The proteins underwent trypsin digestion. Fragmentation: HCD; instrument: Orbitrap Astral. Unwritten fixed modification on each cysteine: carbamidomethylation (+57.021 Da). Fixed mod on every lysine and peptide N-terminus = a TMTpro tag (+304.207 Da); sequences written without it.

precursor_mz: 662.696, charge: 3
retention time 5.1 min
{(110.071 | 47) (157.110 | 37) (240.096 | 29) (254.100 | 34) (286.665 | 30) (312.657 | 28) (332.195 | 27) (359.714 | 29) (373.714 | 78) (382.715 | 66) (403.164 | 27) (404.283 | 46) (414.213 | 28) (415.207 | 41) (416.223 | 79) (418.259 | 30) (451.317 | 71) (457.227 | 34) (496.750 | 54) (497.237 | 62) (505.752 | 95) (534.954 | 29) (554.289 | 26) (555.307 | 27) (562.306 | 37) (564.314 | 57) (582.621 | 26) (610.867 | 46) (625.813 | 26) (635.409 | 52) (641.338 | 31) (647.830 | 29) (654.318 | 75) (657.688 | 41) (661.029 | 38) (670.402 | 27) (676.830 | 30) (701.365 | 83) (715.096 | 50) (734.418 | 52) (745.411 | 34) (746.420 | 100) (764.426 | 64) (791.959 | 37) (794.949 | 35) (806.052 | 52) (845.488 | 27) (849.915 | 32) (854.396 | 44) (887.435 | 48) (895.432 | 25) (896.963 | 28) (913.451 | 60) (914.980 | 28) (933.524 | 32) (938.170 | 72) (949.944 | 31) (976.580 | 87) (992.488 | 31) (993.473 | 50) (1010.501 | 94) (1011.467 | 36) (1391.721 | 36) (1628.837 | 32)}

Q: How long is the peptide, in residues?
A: Its length is 15 residues.

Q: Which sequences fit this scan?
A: VCVTVLPPDESGRPR
How sure: very strong
Could also be: none found

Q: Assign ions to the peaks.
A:
m/z 286.67: y5 2+
m/z 701.37: y6
m/z 913.45: y8
m/z 457.23: y8 2+
m/z 1010.50: y9
m/z 505.75: y9 2+
m/z 562.31: y10 2+
m/z 404.28: b1
m/z 564.31: b2
m/z 764.43: b4
m/z 976.58: b6
m/z 157.11: y1-H2O
m/z 555.31: y5-NH3
m/z 895.43: y8-H2O
m/z 992.49: y9-H2O
m/z 993.47: y9-NH3
m/z 496.75: y9-H2O 2+
m/z 497.24: y9-NH3 2+
m/z 746.42: b4-H2O
m/z 845.49: b5-H2O